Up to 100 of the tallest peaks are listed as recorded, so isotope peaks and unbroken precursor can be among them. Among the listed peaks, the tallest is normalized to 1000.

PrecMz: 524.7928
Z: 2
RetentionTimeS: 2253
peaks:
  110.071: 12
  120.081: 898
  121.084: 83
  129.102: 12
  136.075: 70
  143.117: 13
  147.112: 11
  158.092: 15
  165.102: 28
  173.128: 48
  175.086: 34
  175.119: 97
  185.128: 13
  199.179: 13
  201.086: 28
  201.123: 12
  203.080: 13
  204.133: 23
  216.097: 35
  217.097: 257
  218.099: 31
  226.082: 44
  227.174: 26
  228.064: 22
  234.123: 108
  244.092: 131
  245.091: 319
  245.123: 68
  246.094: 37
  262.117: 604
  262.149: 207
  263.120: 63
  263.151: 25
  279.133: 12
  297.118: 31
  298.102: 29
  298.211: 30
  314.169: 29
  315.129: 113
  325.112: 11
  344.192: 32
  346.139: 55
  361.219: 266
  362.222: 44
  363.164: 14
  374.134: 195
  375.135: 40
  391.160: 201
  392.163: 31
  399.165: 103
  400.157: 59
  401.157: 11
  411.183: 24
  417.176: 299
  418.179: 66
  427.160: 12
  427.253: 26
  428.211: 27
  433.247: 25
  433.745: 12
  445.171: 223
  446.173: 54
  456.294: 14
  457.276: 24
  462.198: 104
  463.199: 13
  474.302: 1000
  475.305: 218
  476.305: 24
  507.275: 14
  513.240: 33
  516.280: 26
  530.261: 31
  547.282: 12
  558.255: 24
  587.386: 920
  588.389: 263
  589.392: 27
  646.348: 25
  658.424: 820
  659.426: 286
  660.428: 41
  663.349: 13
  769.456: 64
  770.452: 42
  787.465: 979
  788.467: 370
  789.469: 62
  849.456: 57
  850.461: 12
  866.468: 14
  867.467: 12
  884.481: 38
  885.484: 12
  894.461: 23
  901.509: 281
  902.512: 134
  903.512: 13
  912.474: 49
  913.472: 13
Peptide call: FNQ[+0.9840]AILVSR (confidence 99%)
Modified residues: deamidation on Q3; Theoretical neutral mass: 1047.5713 Da; Mass error: -0.2 ppm; Cleavages seen: 8 of 8; Protein match: Lysophospholipid acyltransferase LPCAT4 (LPCAT4, Q643R3); Precursor neutral mass: 1047.571 Da; Order not shown by the fragments: none
Marked peaks: 175.119 -> y1, 262.149 -> y2, 361.219 -> y3, 474.302 -> y4, 587.386 -> y5, 658.424 -> y6, 787.465 -> y7, 901.509 -> y8, 262.117 -> b2, 391.160 -> b3, 462.198 -> b4, 158.092 -> y1-NH3, 245.123 -> y2-NH3, 344.192 -> y3-NH3, 456.294 -> y4-H2O, 457.276 -> y4-NH3, 769.456 -> y7-H2O, 884.481 -> y8-NH3, 245.091 -> b2-NH3, 374.134 -> b3-NH3, 445.171 -> b4-NH3, 558.255 -> b5-NH3, 234.123 -> a2, 363.164 -> a3, 516.280 -> precursor-NH3++, 185.128 -> int(AI), 199.179 -> int(IL-CO), 201.086 -> int(Q[+0.9840]A), 216.097 -> int(NQ[+0.9840]-CO), 227.174 -> int(IL), 244.092 -> int(NQ[+0.9840]), 298.211 -> int(AIL), 314.169 -> int(Q[+0.9840]AI), 315.129 -> int(NQ[+0.9840]A), 427.253 -> int(Q[+0.9840]AIL), 428.211 -> int(NQ[+0.9840]AI), 120.081 -> imm F, 121.084 -> imm F 13C, 246.094 -> b2-NH3 13C, 263.120 -> b2 13C, 263.151 -> y2 13C, 362.222 -> y3 13C, 375.135 -> b3-NH3 13C, 392.163 -> b3 13C, 446.173 -> b4-NH3 13C, 463.199 -> b4 13C, 475.305 -> y4 13C, 476.305 -> y4 13C2, 588.389 -> y5 13C, 589.392 -> y5 13C2, 659.426 -> y6 13C, 660.428 -> y6 13C2, 770.452 -> y7-H2O 13C, 788.467 -> y7 13C, 789.469 -> y7 13C2, 885.484 -> y8-NH3 13C, 902.512 -> y8 13C, 903.512 -> y8 13C2

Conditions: The sample was obtained from Homo sapiens. Digested with trypsin. The data were collected using HCD fragmentation.